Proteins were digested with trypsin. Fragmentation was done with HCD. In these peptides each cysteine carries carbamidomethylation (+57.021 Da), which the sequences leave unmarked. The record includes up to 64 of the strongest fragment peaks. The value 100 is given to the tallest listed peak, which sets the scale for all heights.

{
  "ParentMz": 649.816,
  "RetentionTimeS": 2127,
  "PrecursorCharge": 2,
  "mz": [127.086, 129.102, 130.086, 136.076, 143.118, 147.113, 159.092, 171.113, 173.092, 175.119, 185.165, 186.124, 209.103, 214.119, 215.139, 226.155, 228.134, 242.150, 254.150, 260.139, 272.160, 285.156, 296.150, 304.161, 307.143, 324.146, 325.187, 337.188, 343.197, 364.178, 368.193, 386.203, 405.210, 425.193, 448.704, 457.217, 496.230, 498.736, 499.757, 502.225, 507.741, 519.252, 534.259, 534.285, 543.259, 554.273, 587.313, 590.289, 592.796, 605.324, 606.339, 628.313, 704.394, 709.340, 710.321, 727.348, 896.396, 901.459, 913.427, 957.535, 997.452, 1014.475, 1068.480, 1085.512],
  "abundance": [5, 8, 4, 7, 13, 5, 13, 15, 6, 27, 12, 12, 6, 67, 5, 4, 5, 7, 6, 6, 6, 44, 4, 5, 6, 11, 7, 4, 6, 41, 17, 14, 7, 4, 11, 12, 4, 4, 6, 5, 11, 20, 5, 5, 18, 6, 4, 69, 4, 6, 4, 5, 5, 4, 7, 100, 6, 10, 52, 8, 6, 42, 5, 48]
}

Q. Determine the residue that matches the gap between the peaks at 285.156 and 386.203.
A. A difference of 101.047 is observed; it matches threonine (T), residue mass 101.048.

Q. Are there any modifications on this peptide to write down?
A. Yes, list carbamylation on the N-terminus.

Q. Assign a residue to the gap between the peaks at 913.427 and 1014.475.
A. The residue mass of threonine (T) is 101.048, which matches the gap of 101.048.

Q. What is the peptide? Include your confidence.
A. [+43.0058]-AVATWHANTER
Chance of being right: 0.99

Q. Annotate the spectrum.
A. y1+ at 175.119; y2+ at 304.161; y3+ at 405.210; y4+ at 519.252; y5+ at 590.289; y6+ at 727.348; y6++ at 364.178; y7+ at 913.427; y7++ at 457.217; y8+ at 1014.475; y8++ at 507.741; y9+ at 1085.512; y9++ at 543.259; y10++ at 592.796; b2+ at 214.119; b3+ at 285.156; b4+ at 386.203; b6+ at 709.340; y4-NH3+ at 502.225; y6-NH3+ at 710.321; y7-NH3+ at 896.396; y7-NH3++ at 448.704; y8-NH3+ at 997.452; y8-H2O++ at 498.736; y9-NH3+ at 1068.480; y9-H2O++ at 534.259; b4-H2O+ at 368.193; b5-H2O+ at 554.273; a2+ at 186.124; VA-CO internal at 143.118; VA internal at 171.113; AT internal at 173.092; HA internal at 209.103; VAT-H2O internal at 254.150; VAT internal at 272.160; WH-CO internal at 296.150; WH internal at 324.146; TWH internal at 425.193; ATWH internal at 496.230; W immonium at 159.092

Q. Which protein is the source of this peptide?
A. SWI/SNF-related matrix-associated actin-dependent regulator of chromatin subfamily A member 2 (SMARCA2, P51531), residues 479 to 489.

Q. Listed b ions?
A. b2, b3, b4 and b6.

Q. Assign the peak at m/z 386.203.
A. What appears at m/z 386.203 is b4+, namely the first 4 residues (AVAT), charge 1+.